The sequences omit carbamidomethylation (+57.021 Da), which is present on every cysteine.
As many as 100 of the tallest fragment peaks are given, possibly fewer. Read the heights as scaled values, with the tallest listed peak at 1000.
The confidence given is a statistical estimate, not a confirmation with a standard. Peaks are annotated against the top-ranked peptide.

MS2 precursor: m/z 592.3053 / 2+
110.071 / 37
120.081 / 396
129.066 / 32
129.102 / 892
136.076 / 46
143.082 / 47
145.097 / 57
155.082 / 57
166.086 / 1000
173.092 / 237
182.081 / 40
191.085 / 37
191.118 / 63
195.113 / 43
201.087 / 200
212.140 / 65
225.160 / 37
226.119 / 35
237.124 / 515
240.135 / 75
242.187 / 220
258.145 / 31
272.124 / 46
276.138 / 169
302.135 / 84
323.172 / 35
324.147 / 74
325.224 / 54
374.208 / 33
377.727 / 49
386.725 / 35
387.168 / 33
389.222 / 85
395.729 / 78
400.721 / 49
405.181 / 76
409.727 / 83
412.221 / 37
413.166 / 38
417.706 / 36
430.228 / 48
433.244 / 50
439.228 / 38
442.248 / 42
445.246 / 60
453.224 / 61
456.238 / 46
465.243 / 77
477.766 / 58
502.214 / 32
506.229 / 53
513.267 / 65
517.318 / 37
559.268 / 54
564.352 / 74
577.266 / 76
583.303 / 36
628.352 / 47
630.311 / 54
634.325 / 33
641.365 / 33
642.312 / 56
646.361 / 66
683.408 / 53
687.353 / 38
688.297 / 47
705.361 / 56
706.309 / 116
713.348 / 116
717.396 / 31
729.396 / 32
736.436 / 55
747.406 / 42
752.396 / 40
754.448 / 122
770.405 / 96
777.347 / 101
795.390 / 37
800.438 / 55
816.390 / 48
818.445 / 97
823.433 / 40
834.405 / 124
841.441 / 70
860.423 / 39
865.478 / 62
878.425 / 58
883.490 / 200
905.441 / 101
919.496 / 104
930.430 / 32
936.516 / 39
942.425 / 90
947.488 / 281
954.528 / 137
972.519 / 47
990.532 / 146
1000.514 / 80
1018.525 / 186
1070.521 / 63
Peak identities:
166.086: y1
237.124: y2
795.390: y7
942.425: y8
1070.521: y9
242.187: b2
389.222: b3
517.318: b4
646.361: b5
747.406: b6
374.208: b6++
818.445: b7
409.727: b7++
947.488: b8
1018.525: b9
878.425: y8-CH4SO
225.160: b2-NH3
325.224: b3-CH4SO
628.352: b5-H2O
683.408: b6-CH4SO
729.396: b6-H2O
754.448: b7-CH4SO
800.438: b7-H2O
400.721: b7-H2O++
883.490: b8-CH4SO
465.243: b8-H2O++
954.528: b9-CH4SO
1000.514: b9-H2O
919.496: a8
990.532: a9
583.303: parent-H2O++
272.124: int(AEA)
302.135: int(ETA)
387.168: int(M(+15.99)KE-H2O)
405.181: int(M(+15.99)KE)
430.228: int(KETA)
506.229: int(M(+15.99)KET)
120.081: imm(F)
Likeliest peptide: LKM(+15.99)KETAEAF - 0.99
Monoisotopic mass: 1182.5955 Da
Precursor mass error: +0.5 ppm
Explained intensity: 51%
From protein: Heat shock protein hsp-1 (hsp-1, P09446)
Protein's organism: Caenorhabditis elegans

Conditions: This sample is of Caenorhabditis elegans origin. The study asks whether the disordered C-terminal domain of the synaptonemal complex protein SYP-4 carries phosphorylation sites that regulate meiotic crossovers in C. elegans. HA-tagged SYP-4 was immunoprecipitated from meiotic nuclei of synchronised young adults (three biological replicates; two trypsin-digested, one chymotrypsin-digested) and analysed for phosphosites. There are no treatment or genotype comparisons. The sample: strain: syp-4::ha(ie29); gfp::cosa-1(meIs8); genotype: HA-tagged SYP-4, GFP-tagged COSA-1; material: meiotic nuclei from germline; time: young adult (48 hours after L1); medium: peptone-enriched nematode growth medium with E. coli OP50; treatment: bait: anti-HA antibody (SYP-4::HA); extract: anti-HA immunoprecipitation, in-gel digestion. The proteins underwent chymotrypsin digestion.